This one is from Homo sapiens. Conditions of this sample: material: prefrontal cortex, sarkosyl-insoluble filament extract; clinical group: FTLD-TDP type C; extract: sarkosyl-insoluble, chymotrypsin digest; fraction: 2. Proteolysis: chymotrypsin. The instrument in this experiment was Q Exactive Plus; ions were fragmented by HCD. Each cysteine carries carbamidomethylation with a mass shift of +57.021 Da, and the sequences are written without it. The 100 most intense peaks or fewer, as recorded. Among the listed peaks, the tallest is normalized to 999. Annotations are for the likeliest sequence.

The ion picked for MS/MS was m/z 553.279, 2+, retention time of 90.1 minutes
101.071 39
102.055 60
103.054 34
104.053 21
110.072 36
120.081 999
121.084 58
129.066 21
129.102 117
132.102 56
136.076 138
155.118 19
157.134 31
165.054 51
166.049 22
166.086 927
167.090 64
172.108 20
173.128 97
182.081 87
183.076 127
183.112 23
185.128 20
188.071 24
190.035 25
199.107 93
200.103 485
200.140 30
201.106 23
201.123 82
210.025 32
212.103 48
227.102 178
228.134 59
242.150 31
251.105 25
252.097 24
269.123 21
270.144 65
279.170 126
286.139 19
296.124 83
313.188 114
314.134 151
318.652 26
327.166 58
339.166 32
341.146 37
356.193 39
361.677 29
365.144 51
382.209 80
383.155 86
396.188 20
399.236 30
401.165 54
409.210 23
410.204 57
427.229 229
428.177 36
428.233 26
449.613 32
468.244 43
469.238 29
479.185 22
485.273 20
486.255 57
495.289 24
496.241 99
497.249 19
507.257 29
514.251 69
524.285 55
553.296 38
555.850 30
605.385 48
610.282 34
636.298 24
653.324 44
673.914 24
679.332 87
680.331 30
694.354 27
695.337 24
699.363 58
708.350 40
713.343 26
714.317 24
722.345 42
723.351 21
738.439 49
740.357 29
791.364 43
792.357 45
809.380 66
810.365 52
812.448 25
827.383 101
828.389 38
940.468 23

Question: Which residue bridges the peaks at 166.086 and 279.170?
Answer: Subtraction gives 113.084, which matches the residue mass of leucine or isoleucine (L/I) (113.084).

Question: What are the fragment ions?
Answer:
166.09  y1 +F
279.17  y2 +L
679.33  y6
200.10  b2 +AQ
313.19  b3 +L
427.23  b4 +N
524.29  b5 +P
653.32  b6 +E
740.36  b7 +S
827.38  b8 +S
940.47  b9 +L
183.08  b2-NH3
410.20  b4-NH3
507.26  b5-NH3
636.30  b6-NH3
722.35  b7-H2O
809.38  b8-H2O
810.37  b8-NH3
172.11  a2
399.24  a4
173.13  internal SL-CO
183.11  internal SL-H2O
199.11  internal PE-CO
200.14  internal LN-CO
201.12  internal SL
212.10  internal NP
227.10  internal PE
228.13  internal LN
242.15  internal QL
296.12  internal PES-H2O
314.13  internal PES
341.15  internal NPE
356.19  internal QLN
401.17  internal PESS
428.18  internal NPES
514.25  internal PESSL
101.07  immonium Q
102.06  immonium E
120.08  immonium F
121.08  immonium F M+1
167.09  y1 M+1
201.11  b2 M+1
428.23  b4 M+1
680.33  y6 M+1
723.35  b7-H2O M+1
828.39  b8 M+1

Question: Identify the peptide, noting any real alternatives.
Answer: AQLNPESSLF
Match probability: 99%
Alternatives: none found